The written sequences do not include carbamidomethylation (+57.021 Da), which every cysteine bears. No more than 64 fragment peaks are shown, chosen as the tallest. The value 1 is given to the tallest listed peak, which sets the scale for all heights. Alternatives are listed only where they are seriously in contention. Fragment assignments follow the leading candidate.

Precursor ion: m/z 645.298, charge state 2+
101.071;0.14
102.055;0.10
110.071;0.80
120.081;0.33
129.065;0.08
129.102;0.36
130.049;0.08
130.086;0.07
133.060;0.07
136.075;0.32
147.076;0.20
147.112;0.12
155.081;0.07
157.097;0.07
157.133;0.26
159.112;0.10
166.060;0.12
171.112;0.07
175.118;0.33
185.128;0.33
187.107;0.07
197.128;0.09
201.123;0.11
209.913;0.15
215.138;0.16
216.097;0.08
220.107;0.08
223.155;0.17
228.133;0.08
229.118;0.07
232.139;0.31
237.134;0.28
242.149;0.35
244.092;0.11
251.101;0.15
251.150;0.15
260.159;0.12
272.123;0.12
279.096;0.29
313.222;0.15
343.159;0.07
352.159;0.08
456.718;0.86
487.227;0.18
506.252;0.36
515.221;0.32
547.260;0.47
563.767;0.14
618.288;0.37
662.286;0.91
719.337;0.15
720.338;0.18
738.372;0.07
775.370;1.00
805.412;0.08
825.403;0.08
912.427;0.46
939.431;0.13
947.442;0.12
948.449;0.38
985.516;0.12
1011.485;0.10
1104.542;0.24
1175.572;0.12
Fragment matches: 175.118 (y(1)); 232.139 (y(2)); 547.260 (y(4)); 662.286 (y(5)); 775.370 (y(6)); 912.427 (y(7)); 456.718 (y(7)++); 506.252 (y(8)++); 563.767 (y(9)++); 279.096 (b(2)); 515.221 (b(4)); 251.101 (a(2)); 487.227 (a(4)); 201.123 (int ID-CO); 223.155 (int HI-CO); 229.118 (int ID); 237.134 (int VH); 251.150 (int HI); 352.159 (int DVH); 102.055 (imm. E); 110.071 (imm. H); 136.075 (imm. Y)
Candidates:
1. YDVHIDWEGR - 0.99
Modified residues: none
Monoisotopic mass: 1288.5836 Da
Matched intensity: 56%
Bond coverage: 8 of 9
Protein: Fasciclin-2-like isoform X1 (LOC116302270, A0A6P8ILU3)
Residues: 192-201
Neutral mass: 1288.581 Da

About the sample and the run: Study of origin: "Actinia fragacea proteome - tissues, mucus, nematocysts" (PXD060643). The biological source of the sample is Actinia fragacea. The sample: extract: SDT buffer protein extract, trypsin digest. enzyme=trypsin. The data come from Q Exactive HF.